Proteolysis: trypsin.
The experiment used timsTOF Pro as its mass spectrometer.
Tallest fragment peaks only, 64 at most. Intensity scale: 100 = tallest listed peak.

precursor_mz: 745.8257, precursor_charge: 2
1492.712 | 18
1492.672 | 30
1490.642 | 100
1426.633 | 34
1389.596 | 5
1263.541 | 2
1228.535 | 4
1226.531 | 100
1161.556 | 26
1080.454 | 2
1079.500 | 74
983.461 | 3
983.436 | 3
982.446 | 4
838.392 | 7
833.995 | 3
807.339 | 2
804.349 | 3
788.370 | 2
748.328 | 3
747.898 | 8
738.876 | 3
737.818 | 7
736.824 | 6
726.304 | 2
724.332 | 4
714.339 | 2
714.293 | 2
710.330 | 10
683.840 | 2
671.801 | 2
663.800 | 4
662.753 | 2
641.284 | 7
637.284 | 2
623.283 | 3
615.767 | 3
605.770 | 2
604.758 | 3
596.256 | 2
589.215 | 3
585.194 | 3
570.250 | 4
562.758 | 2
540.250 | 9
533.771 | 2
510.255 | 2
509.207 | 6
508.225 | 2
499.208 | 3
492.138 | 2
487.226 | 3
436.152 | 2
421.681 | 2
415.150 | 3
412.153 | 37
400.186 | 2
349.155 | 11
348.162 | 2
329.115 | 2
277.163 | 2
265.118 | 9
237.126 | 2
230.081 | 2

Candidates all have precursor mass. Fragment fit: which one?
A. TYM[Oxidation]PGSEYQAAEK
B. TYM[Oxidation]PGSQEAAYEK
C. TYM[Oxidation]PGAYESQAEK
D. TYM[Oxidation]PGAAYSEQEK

(B)

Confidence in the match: 0.99
Identified fragments:
y11: 1226.531
prec: 1490.642
y10: 1079.500
b3: 412.153
y6: 710.330
b2: 265.118
y10^2: 540.250
y7: 838.392
prec-H2O^2: 736.824
b4: 509.207
y12: 1389.596
PGSQEA internal: 570.250
y9: 982.446
y4: 510.255